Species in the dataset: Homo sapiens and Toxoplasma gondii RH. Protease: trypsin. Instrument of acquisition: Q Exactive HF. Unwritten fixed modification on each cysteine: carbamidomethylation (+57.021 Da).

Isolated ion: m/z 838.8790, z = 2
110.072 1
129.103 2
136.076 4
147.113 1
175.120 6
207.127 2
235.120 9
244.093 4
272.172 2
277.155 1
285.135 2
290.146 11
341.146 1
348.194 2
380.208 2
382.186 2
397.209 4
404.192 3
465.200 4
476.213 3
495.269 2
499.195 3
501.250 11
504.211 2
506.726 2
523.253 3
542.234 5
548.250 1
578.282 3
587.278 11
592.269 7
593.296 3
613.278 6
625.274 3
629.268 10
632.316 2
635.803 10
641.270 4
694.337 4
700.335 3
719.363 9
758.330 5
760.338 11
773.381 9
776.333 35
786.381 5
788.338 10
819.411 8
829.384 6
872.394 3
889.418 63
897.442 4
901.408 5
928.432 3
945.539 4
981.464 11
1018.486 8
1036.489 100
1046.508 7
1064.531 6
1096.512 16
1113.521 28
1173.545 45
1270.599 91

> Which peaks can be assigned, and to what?
110.072: Imm-H, 136.076: Imm-Y, 175.120: y1+, 207.127: int. PH-CO, 235.120: int. PH, 244.093: b3+, 285.135: int. HF, 290.146: y2+, 348.194: int. LFS, 382.186: int. PHF, 476.213: a5+, 504.211: b5+, 542.234: y4+, 587.278: y9++, 613.278: a6+, 629.268: y5+, 635.803: y10++, 641.270: b6+, 758.330: y6-H2O+, 760.338: a7+, 776.333: y6+, 788.338: b7+, 872.394: y7-NH3+, 889.418: y7+, 1036.489: y8+, 1173.545: y9+, 1270.599: y10+

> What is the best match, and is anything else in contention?
GGEYPHFLFSHDDR
How sure: 99%

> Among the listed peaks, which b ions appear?
b3, b5, b6 and b7.

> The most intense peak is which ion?
m/z 1036.489: y8+, the last 8 residues (FLFSHDDR), charge 1+.

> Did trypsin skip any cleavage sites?
None were missed.

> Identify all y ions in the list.
y1, y2, y4, y5, y6, y7, y8, y9 and y10.